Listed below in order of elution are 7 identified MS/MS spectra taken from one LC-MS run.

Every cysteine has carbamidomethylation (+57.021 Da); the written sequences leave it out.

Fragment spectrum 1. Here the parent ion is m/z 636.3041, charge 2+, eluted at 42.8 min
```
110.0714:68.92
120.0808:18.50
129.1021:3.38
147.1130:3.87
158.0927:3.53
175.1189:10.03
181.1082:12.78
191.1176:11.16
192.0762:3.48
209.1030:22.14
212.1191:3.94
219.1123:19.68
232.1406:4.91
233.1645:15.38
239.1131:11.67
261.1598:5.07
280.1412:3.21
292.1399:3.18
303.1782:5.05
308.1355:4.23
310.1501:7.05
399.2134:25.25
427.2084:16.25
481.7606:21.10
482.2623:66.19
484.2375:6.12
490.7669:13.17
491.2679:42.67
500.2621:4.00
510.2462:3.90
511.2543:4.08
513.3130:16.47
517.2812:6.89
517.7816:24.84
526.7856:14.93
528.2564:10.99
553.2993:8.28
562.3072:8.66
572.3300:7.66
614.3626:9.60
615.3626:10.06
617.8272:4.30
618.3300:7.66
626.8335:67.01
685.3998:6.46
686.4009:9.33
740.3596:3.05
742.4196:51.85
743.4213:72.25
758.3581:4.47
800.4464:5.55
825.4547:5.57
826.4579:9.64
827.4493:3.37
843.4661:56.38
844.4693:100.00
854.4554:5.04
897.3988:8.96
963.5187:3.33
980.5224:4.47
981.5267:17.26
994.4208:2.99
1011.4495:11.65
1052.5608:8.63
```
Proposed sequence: IFNGGGNQSYSK
Conf.: highly likely, 90%
Calculated mass: 1270.5942 Da; Cleavages seen: 4 of 11; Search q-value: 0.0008
What each peak is: 120.0808 Imm-F; 129.1021 y1-H2O; 147.1130 y1; 233.1645 a2; 261.1598 b2; 484.2375 y4; 528.2564 b6-H2O; 897.3988 y9; 994.4208 y10-NH3; 1011.4495 y10

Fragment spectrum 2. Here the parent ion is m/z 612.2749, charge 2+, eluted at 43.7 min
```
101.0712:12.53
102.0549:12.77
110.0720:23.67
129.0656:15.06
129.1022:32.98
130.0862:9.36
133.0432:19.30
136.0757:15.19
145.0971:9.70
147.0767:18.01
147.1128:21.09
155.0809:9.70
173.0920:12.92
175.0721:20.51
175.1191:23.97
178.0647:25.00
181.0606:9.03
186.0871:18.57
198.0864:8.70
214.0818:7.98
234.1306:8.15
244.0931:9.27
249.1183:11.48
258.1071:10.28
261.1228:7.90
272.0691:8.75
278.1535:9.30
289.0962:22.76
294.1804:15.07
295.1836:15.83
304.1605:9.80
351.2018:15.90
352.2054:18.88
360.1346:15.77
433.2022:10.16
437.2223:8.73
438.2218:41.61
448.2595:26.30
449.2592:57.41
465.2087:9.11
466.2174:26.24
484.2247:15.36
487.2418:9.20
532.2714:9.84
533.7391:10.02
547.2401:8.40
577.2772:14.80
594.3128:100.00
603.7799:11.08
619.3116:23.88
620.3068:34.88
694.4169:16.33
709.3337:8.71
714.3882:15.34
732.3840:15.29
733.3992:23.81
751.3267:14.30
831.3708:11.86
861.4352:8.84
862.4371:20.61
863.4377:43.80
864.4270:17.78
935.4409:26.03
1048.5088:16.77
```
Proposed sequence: CQALTENEMK
Conf.: highly likely, 90%
Calculated mass: 1222.5322 Da; Cleavages seen: 5 of 9; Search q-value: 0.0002
What each peak is: 101.0712 Imm-Q; 102.0549 Imm-E; 129.1022 y1-H2O; 130.0862 y1-NH3; 133.0432 a1; 147.1128 y1; 261.1228 y2-NH3; 272.0691 b2-NH3; 278.1535 y2; 289.0962 b2; 360.1346 b3; 751.3267 y6; 864.4270 y7; 935.4409 y8

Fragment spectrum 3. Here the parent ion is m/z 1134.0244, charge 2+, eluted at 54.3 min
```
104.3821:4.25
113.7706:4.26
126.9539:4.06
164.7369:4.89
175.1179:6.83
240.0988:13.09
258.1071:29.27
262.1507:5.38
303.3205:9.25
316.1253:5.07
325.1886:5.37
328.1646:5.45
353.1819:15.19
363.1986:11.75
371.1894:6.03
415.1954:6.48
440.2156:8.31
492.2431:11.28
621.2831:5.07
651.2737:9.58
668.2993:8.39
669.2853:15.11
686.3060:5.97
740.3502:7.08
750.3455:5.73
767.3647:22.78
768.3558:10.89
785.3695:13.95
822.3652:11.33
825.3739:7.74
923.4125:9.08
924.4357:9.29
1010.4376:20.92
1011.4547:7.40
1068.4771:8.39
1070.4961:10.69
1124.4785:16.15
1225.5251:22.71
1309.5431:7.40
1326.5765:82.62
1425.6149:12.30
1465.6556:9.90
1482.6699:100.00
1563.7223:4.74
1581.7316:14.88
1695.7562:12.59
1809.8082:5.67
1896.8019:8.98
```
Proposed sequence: EQISNNVGVTTNSTSNEETSR
Conf.: almost certain, 99%
Calculated mass: 2266.0309 Da; Cleavages seen: 17 of 20; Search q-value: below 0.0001
What each peak is: 175.1179 y1; 240.0988 b2-H2O; 258.1071 b2; 262.1507 y2; 316.1253 int. SNN; 353.1819 b3-H2O; 363.1986 y3; 371.1894 b3; 415.1954 int. SNNV; 440.2156 b4-H2O; 492.2431 y4; 621.2831 y5; 668.2993 b6-H2O; 669.2853 b6-NH3; 686.3060 b6; 767.3647 b7-H2O; 768.3558 b7-NH3; 785.3695 b7; 822.3652 y7; 825.3739 b8-NH3; 923.4125 y8; 924.4357 b9-NH3; 1010.4376 y9; 1124.4785 y10; 1225.5251 y11; 1309.5431 y12-NH3; 1326.5765 y12; 1465.6556 y14-NH3; 1482.6699 y14; 1563.7223 y15-H2O; 1581.7316 y15; 1695.7562 y16; 1809.8082 y17

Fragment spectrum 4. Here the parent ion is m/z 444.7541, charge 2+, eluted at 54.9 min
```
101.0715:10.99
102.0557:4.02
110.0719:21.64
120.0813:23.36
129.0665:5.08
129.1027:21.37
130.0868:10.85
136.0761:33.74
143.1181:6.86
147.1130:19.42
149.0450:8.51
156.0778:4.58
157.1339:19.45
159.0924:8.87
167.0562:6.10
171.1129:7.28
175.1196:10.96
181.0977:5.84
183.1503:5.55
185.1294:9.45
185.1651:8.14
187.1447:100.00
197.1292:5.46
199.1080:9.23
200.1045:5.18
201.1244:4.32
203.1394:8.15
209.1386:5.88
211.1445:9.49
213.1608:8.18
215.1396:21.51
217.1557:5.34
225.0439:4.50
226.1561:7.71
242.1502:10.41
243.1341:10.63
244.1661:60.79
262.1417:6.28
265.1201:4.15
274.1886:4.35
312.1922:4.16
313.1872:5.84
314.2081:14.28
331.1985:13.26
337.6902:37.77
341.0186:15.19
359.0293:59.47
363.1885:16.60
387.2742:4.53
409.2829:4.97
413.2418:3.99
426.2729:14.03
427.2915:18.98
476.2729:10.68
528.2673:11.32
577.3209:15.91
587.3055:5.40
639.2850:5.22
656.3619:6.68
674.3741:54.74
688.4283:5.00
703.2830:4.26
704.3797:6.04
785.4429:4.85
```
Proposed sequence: TLPTITDK
Conf.: almost certain, 99%
Calculated mass: 887.4964 Da; Cleavages seen: 6 of 7; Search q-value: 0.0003
What each peak is: 129.1027 y1-H2O; 130.0868 y1-NH3; 147.1130 y1; 187.1447 a2; 197.1292 b2-H2O; 215.1396 b2; 262.1417 y2; 312.1922 b3; 337.6902 y6++; 363.1885 y3; 413.2418 b4; 476.2729 y4; 528.2673 int. PTITD; 577.3209 y5; 656.3619 y6-H2O; 674.3741 y6

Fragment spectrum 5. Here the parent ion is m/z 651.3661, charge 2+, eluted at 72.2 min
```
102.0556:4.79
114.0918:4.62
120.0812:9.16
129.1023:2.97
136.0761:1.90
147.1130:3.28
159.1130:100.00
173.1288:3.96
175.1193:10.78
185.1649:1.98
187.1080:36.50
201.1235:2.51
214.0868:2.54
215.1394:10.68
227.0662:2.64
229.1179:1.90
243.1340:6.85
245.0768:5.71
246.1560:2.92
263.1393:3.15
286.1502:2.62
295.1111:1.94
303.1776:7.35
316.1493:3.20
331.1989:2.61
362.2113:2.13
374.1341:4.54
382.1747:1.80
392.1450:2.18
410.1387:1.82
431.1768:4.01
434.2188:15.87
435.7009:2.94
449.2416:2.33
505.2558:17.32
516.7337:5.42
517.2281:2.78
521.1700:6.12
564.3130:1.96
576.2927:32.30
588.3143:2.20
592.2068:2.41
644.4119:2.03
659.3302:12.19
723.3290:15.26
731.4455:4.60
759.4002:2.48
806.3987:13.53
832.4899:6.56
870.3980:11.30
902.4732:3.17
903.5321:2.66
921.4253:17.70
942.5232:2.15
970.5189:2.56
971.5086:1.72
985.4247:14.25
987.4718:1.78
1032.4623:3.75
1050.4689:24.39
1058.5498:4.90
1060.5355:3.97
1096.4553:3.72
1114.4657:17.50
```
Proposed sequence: LGGGNATSGVISLR
Conf.: highly likely, 90%
Calculated mass: 1300.7099 Da; Cleavages seen: 5 of 13; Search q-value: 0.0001
What each peak is: 175.1193 y1; 382.1747 b5-NH3; 644.4119 y6; 731.4455 y7; 832.4899 y8; 903.5321 y9

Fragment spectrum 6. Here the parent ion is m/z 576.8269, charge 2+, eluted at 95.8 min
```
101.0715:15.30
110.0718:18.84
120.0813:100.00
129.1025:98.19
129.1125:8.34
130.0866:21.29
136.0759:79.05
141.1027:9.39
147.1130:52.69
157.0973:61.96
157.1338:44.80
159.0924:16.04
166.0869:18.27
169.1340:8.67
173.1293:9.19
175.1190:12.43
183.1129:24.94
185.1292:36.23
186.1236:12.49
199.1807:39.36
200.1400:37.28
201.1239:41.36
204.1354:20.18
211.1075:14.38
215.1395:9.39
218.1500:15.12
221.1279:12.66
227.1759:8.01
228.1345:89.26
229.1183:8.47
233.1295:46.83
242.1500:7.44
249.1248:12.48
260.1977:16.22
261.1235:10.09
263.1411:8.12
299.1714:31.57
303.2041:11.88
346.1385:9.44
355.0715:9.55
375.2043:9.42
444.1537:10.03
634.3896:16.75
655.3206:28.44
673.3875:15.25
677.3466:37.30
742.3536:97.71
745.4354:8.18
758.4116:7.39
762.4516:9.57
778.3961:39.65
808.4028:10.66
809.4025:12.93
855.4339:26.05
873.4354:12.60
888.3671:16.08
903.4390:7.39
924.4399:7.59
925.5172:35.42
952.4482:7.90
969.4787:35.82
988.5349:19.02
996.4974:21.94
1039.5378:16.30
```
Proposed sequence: LNYQNFLLK
Conf.: almost certain, 99%
Calculated mass: 1151.6339 Da; Cleavages seen: 5 of 8; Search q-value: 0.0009
What each peak is: 101.0715 Imm-Q; 120.0813 Imm-F; 129.1025 y1-H2O; 130.0866 y1-NH3; 136.0759 Imm-Y; 147.1130 y1; 200.1400 a2; 211.1075 b2-NH3; 228.1345 b2; 260.1977 y2; 375.2043 int. NFL; 634.3896 y5; 745.4354 y6-NH3; 762.4516 y6; 925.5172 y7; 988.5349 b8-H2O

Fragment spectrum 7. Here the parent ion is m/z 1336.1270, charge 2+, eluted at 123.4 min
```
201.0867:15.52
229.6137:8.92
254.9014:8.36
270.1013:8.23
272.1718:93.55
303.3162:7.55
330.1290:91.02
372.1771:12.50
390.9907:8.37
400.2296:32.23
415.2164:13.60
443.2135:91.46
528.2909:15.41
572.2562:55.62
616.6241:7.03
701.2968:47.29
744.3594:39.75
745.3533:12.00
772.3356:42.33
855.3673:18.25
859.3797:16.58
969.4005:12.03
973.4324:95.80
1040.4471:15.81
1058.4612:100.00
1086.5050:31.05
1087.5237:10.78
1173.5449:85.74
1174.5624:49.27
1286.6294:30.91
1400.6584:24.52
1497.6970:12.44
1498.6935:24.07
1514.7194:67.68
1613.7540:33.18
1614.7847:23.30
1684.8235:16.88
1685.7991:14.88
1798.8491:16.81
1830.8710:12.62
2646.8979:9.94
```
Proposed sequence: [Acetyl]-SAEIEEATNAVNNLSINDSEQQPR
Conf.: almost certain, 99%
Calculated mass: 2670.2369 Da; Cleavages seen: 20 of 23; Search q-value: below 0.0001
What each peak is: 201.0867 b2; 272.1718 y2; 330.1290 b3; 372.1771 int. EIE; 400.2296 y3; 415.2164 a4; 443.2135 b4; 528.2909 y4; 572.2562 b5; 701.2968 b6; 744.3594 y6; 772.3356 b7; 855.3673 b8-H2O; 859.3797 y7; 973.4324 y8; 1040.4471 b10-H2O; 1058.4612 b10; 1086.5050 y9; 1173.5449 y10; 1286.6294 y11; 1400.6584 y12; 1497.6970 y13-NH3; 1498.6935 b14; 1514.7194 y13; 1684.8235 y15; 1798.8491 y16

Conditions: Enzymatic digestion was performed using trypsin. Fragmentation type: HCD.